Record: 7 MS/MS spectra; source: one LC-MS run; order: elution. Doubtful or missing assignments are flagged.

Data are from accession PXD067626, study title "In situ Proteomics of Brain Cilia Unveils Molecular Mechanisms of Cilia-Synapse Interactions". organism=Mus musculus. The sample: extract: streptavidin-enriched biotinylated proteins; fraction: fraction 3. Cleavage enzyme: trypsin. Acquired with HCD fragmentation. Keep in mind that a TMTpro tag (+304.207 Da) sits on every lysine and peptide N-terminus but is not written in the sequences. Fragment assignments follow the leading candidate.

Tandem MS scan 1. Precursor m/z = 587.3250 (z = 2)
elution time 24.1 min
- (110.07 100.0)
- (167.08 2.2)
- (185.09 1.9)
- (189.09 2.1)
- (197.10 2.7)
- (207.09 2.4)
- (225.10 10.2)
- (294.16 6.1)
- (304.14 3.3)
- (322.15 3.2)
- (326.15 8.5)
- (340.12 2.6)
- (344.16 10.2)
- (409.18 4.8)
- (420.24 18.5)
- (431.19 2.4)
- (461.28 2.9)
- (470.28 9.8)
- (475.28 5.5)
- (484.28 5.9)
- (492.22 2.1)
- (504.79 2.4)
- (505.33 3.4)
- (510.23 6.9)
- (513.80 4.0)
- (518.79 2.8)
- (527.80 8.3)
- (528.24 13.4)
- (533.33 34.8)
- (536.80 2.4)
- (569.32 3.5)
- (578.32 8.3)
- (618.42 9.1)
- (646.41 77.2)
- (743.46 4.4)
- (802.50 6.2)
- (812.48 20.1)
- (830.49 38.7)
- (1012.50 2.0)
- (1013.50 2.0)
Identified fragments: 110.07 imm(H); 167.08 internal-PS-H2O; 185.09 internal-PS; 189.09 y(2)-H2O; 197.10 internal-SH-CO; 207.09 internal-SH-H2O; 225.10 internal-SH; 304.14 internal-PSH-H2O; 322.15 internal-PSH; 326.15 y(3)-H2O; 344.16 y(3); 409.18 internal-PSHS; 420.24 b(1); 431.19 y(4); 475.28 b(6)-H2O++; 484.28 b(6)++; 505.33 a(2); 510.23 y(5)-H2O; 518.79 b(7)-H2O++; 527.80 b(7)++; 528.24 y(5); 533.33 b(2); 578.32 precursor-H2O++; 618.42 a(3); 646.41 b(3); 743.46 b(4); 802.50 a(5); 812.48 b(5)-H2O; 830.49 b(5)
Peptide: DLLPSHST
Probability: 0.99
Precursor mass error: -0.6 ppm
Bonds covered: 7 of 7
Protein match: Methylcrotonoyl-CoA carboxylase subunit alpha, mitochondrial (Mccc1, Q99MR8)
Termini: one end was not made by the enzyme
Residues whose order the peaks leave open: none

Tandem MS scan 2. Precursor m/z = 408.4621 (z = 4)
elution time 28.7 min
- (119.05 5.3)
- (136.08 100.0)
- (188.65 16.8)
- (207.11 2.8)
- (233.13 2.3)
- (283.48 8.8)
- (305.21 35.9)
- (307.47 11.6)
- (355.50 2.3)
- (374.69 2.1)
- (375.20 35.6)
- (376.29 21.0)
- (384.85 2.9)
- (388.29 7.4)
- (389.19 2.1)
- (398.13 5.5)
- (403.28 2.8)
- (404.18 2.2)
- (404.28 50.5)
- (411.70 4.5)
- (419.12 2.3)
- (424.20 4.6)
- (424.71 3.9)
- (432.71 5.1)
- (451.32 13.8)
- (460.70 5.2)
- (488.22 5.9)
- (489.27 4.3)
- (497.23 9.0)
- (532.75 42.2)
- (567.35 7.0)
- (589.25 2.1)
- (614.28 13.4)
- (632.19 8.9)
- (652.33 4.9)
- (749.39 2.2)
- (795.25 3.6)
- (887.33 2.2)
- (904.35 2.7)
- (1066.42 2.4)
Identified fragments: none
Peptide: unidentified

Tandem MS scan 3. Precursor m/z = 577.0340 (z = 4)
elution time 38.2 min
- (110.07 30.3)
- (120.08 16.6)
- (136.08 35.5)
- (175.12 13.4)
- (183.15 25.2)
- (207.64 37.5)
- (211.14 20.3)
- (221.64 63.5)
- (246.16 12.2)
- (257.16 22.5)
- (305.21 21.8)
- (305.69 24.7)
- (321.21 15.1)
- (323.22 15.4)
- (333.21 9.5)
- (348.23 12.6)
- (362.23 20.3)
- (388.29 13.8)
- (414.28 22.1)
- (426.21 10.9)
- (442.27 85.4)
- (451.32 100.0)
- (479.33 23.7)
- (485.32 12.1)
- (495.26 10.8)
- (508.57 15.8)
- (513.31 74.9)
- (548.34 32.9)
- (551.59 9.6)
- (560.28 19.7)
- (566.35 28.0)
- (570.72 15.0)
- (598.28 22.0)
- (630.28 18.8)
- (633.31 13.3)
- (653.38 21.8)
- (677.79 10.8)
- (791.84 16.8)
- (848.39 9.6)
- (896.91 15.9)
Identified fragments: 110.07 imm(H); 120.08 imm(F); 183.15 internal-PL-CO; 211.14 internal-PL; 221.64 b(1)++; 257.16 b(2)++; 305.21 whole tag; 305.69 b(3)++; 362.23 b(4)++; 414.28 a(1); 442.27 b(1); 451.32 y(1); 485.32 a(2); 495.26 b(6)++; 513.31 b(2); 548.34 y(2)-H2O; 566.35 y(2); 633.31 b(8)++; 653.38 y(3); 791.84 y(10)++; 848.39 y(11)++; 896.91 y(12)++
Peptide: HAPLVEFEEEESDK, carrying a calcium ion in place of two protons (+37.947 Da) at an undetermined site
Probability: 0.90
Protein match: Methylcrotonoyl-CoA carboxylase subunit alpha, mitochondrial (Mccc1, Q99MR8)

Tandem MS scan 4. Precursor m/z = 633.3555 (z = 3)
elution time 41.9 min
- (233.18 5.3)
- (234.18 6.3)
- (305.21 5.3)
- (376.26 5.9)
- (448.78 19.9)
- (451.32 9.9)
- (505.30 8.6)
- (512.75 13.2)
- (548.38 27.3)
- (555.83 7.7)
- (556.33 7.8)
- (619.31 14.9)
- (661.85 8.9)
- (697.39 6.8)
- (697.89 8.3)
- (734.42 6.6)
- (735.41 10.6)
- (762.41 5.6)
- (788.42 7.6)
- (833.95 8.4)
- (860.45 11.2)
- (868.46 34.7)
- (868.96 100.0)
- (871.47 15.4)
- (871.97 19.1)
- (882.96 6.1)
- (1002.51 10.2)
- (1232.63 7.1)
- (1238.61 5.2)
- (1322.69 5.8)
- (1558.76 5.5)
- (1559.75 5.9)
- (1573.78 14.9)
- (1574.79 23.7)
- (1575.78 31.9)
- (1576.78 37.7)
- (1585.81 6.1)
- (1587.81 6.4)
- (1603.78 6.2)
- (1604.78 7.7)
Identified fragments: none
Peptide: no confident match

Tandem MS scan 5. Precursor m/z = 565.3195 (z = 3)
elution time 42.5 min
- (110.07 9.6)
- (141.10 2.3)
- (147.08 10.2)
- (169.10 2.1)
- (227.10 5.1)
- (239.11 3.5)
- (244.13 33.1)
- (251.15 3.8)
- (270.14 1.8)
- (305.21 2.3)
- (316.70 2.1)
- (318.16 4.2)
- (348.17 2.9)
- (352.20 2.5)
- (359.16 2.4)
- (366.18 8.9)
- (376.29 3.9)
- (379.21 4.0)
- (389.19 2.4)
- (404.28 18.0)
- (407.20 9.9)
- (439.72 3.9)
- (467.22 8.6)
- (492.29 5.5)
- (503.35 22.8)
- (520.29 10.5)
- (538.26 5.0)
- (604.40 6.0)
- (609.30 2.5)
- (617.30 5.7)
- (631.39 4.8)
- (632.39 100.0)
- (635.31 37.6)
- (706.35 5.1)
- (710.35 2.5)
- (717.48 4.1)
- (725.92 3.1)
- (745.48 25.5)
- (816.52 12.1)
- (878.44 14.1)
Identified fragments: 110.07 imm(H); 141.10 internal-AP-CO; 147.08 y(1); 169.10 internal-AP; 227.10 y(2)-NH3; 239.11 internal-TH; 244.13 y(2); 251.15 internal-HL; 270.14 internal-PAT; 305.21 whole tag; 352.20 internal-THL; 359.16 y(3); 366.18 internal-HLD; 376.29 a(1); 404.28 b(1); 407.20 internal-PATH; 439.72 y(8)++; 467.22 internal-THLD; 503.35 b(2); 520.29 internal-PATHL; 604.40 a(3); 609.30 y(5); 632.39 b(3); 635.31 internal-PATHLD; 710.35 y(6); 717.48 a(4); 725.92 b(11)++; 745.48 b(4); 816.52 b(5); 878.44 y(8)
Peptide: VVEIAPATHLDPQ
Probability: 0.99
Precursor mass error: -0.3 ppm
Bonds covered: 10 of 12
Termini: one end was not made by the enzyme
Residues whose order the peaks leave open: P6-A7, H9-L10

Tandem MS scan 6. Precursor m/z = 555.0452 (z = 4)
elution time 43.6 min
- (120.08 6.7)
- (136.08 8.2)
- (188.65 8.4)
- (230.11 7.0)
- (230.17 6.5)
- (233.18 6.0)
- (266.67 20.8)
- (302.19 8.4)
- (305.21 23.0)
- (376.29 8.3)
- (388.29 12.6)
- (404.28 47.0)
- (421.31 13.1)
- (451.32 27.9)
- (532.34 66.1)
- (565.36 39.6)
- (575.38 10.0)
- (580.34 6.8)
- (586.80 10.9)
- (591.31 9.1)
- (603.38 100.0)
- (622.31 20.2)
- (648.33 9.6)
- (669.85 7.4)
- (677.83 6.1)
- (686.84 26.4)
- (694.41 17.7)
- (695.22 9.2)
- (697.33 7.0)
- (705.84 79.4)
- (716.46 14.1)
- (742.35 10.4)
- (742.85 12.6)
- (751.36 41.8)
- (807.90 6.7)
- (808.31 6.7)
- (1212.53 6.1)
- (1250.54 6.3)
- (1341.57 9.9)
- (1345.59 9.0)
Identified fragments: none
Peptide: none found

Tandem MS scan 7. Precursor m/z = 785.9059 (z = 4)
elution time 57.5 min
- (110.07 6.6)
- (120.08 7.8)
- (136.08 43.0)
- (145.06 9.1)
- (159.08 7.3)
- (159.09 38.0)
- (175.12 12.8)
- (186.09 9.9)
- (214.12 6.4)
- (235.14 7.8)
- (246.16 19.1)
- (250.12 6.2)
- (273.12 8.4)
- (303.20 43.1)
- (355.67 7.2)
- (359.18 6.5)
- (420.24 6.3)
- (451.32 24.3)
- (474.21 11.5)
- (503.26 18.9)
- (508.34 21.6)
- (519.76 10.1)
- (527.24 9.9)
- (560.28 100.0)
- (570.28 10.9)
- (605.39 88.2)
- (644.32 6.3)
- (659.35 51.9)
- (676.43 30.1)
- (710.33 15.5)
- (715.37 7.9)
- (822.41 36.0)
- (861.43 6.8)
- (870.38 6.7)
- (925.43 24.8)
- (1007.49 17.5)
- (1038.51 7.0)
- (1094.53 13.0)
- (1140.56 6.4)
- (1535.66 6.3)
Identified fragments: 303.20 y(3)++; 451.32 y(1); 508.34 y(2); 605.39 y(3); 676.43 y(4); 710.33 b(3); 861.43 b(5)-CH4SO; 925.43 b(5); 1038.51 b(6)
Peptide: EEM[Oxidation]SQLTGQNSGDVNVEINVAPGK
Probability: 0.90
Precursor mass error: -0.2 ppm
Bonds covered: 7 of 23
Protein match: Keratin, type I cytoskeletal 9 (KRT9, P35527)
Residues whose order the peaks leave open: E1-M3, S4-Q5, T7-V20